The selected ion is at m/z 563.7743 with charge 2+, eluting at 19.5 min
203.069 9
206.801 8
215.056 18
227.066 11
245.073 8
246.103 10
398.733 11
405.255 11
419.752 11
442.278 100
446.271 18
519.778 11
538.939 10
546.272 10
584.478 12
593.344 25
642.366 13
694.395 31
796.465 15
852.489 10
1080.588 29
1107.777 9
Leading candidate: EDSTTFAK[Lactyl]R
Assignment confidence: 90%
Modified residues: lactylation on K8
Elemental formula: C47H75N13O19
Calculated monoisotopic mass: 1125.5302 Da
Explained intensity: 24%
Backbone bonds with an ion: 4 of 8
Protein match: LIM domain only protein 7 (LMO7, Q8WWI1)
Measured neutral mass: 1125.534 Da
Order not shown by the fragments: E1-D2, S3-T4, A7-R9
Assigned peaks: 227.066 = b2-H2O; 245.073 = b2; 446.271 = y3; 593.344 = y4; 694.395 = y5

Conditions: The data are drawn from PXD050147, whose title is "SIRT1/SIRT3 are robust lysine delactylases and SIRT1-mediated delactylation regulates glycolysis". Organism of origin: Homo sapiens. Experimental condition: strain: HepG2; material: cells; health: hepatoblastoma; genotype: SIRT1 knockout; extract: lysine lactylation peptide enrichment (pan anti-Kla). The digest was prepared with trypsin. Data were collected with HCD fragmentation on Q Exactive HF.